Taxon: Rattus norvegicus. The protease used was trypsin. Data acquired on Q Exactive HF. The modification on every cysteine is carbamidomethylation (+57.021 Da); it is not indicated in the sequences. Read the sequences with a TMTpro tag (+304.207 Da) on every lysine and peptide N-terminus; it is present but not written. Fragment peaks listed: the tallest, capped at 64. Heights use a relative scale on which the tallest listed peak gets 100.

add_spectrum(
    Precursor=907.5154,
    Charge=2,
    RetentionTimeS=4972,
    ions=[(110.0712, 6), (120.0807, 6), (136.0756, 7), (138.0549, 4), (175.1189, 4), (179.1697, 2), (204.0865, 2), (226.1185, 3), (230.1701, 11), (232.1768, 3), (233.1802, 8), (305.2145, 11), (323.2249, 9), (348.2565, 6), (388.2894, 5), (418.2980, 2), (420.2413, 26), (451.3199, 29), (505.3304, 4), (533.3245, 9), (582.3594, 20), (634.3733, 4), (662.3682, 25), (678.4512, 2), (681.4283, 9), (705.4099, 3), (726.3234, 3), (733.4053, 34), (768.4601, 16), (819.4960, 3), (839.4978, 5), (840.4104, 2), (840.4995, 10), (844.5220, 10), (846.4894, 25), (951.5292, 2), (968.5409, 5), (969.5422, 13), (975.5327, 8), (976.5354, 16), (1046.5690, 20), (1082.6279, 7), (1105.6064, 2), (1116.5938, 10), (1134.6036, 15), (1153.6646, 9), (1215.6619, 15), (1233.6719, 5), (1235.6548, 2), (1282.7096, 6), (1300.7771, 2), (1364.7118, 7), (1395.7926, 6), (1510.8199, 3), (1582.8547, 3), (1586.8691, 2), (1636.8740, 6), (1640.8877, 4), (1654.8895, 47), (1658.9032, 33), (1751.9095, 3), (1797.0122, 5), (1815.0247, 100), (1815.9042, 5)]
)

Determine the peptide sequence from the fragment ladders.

The precursor appears at m/z 907.5154 with charge 2+; its neutral mass is 1813.016 Da.

Here is the y series, read from the C-terminus and starting from water plus a proton (19.018):
y1 451.3199: +432.3021 = K(+304.21)
y2 582.3594: +131.0395 = M
y3 681.4283: +99.0689 = V
y4 768.4601: +87.0318 = S
y5 839.4978: +71.0377 = A
y6 968.5409: +129.0431 = E
Spacing between the final y ion and MH+: 845.48 = a gap, not read here

b ladder (N-terminus first), start = proton (1.007):
b1 420.2413: +419.2340 = D with the terminal +304.21
b2 533.3245: +113.0832 = L/I
b3 662.3682: +129.0437 = E
b4 733.4053: +71.0371 = A
b5 846.4894: +113.0841 = L/I
b6 975.5327: +129.0433 = E
b7 1046.5690: +71.0363 = A

DIEAIEASVMK is the matched peptide, and its calculated mass is 1813.015 Da. The steps do not tell L from I, so the letters chosen there are not shown by the ladders.

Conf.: very strong
Peak identities: 451.32: y1; 582.36: y2; 681.43: y3; 768.46: y4; 839.50: y5; 968.54: y6; 420.24: b1; 533.32: b2; 662.37: b3; 733.41: b4; 846.49: b5; 975.53: b6; 1046.57: b7; 505.33: a2; 634.37: a3; 705.41: a4; 305.21: whole tag